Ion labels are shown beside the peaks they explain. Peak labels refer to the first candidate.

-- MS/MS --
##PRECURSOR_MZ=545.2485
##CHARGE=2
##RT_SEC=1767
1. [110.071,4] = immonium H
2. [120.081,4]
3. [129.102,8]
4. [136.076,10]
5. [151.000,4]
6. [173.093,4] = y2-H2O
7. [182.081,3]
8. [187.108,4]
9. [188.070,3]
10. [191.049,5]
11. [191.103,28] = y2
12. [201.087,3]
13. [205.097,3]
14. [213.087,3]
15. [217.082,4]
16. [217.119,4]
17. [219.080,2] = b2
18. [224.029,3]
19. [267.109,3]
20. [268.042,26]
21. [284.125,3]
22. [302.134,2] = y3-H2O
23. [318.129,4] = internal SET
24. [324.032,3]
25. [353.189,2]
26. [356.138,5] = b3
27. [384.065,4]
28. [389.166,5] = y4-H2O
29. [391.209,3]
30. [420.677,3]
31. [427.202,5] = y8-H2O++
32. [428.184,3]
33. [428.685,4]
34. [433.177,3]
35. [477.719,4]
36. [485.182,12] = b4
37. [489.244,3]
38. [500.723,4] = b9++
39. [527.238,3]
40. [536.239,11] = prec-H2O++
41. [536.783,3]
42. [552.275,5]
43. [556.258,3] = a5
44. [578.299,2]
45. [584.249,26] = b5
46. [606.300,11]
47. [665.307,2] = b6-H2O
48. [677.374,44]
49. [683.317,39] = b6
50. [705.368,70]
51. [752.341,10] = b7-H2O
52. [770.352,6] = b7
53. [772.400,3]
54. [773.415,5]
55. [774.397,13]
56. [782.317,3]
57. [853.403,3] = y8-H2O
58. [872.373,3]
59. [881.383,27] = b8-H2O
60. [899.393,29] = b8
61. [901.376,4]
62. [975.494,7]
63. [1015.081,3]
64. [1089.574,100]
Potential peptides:
1) MSHEVVSETA (confidence 0.99)
Modified residues: none
Elemental formula: C44H72N12O18S
Calculated monoisotopic mass: 1088.4808 Da
Explained intensity: 36%
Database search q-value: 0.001
Protein: Protein MON2 homolog (MON2, Q7Z3U7)
Position in protein: 94-103
Observed mass: 1088.482 Da

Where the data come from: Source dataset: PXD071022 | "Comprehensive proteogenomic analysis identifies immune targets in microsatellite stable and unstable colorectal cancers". Sample organism: Homo sapiens. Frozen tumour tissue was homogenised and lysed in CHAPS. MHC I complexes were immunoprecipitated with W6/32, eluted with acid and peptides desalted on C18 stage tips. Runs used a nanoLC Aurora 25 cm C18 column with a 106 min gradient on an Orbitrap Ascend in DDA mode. The sample: material: primary tumor tissue (colon); clinical group: colorectal adenocarcinoma; extract: HLA class I peptides (W6/32 immunoprecipitation). The workflow contained no protease digestion step. Measurements were performed with Orbitrap Ascend as the instrument.